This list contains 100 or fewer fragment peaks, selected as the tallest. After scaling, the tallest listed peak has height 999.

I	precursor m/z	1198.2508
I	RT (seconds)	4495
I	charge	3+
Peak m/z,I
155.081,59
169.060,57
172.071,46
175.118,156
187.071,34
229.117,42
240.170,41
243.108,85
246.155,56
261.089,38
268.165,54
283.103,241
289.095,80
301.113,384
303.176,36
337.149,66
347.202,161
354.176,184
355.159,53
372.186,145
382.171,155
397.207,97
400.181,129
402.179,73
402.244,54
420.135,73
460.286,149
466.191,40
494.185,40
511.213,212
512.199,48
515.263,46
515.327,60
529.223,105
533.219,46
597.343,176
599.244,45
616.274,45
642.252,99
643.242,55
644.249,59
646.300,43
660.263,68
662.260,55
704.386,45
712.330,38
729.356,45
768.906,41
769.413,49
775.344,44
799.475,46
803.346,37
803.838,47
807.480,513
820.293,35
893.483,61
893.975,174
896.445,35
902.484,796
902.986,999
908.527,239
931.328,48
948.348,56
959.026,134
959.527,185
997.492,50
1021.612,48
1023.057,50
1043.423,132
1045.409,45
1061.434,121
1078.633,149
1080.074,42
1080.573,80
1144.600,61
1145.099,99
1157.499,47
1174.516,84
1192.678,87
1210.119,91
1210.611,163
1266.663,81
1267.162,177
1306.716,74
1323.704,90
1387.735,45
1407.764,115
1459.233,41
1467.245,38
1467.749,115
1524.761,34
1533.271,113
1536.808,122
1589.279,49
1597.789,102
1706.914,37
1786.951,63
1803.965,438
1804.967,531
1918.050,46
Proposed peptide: EGNVEMC(+57.02)QLLMENGALPGIETNNGLTPLHLTAR, probability 0.90
PTMs: carbamidomethylation on C7; Elemental formula: C151H250N44O51S3; Error: -5.0 ppm; Share of listed intensity explained: 85%; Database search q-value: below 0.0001; Measured neutral mass: 3591.731 Da
Annotated peaks: 902.986 = y17++ isotope, 902.484 = y17++, 1804.967 = y17 isotope, 807.480 = y7, 1803.965 = y17, 301.113 = b3, 283.103 = b3-H2O, 908.527 = y8, 511.213 = b5-H2O, 959.527 = y18++ isotope, 1267.162 = y24++ isotope, 597.343 = y5, 893.975 = y17-NH3++, 1210.611 = y23++ isotope, 347.202 = y3, 175.118 = y1, 382.171 = b4-H2O, 1078.633 = y10, 460.286 = y4, 372.186 = a4, 959.026 = y18++, 1043.423 = b9-H2O, 400.181 = b4, 1536.808 = y14, 1061.434 = b9, 1467.749 = y27++ isotope, 1407.764 = y13, 529.223 = b5, 642.252 = b6-H2O, 1145.099 = y22++ isotope, 397.207 = int(PGIE), 1210.119 = y23++, 1192.678 = y11, 243.108 = int(NGA), 1174.516 = b10, 1266.663 = y24++, 289.095 = int(C(+57.02)Q), 1080.573 = y21++ isotope, 1306.716 = y12, 402.179 = int(C(+57.02)QL), 420.135 = int(MC(+57.02)Q), 660.263 = b6, 1786.951 = y17-NH3, 893.483 = y17-H2O++, 1144.600 = y22++, 155.081 = int(PG), 169.060 = b2-H2O, 246.155 = y2, 948.348 = b8, 643.242 = b6-NH3, 268.165 = int(LPG), 1023.057 = y20++, 769.413 = y14++ isotope, 1021.612 = y9, 931.328 = b8-NH3, 512.199 = b5-NH3, 1157.499 = b10-NH3, 533.219 = int(MC(+57.02)QL), 515.263 = int(C(+57.02)QLL), 172.071 = int(GN), 704.386 = y13++, 229.117 = int(VE), 1080.074 = y21++, 768.906 = y14++, 261.089 = int(EM), 1467.245 = y27++, 1706.914 = y16, 820.293 = b7, 187.071 = b2

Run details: Species of origin: Actinia fragacea. Experimental condition: material: nematocysts; extract: SDT buffer protein extract, trypsin digest. Proteolysis: trypsin. Instrument = Q Exactive HF.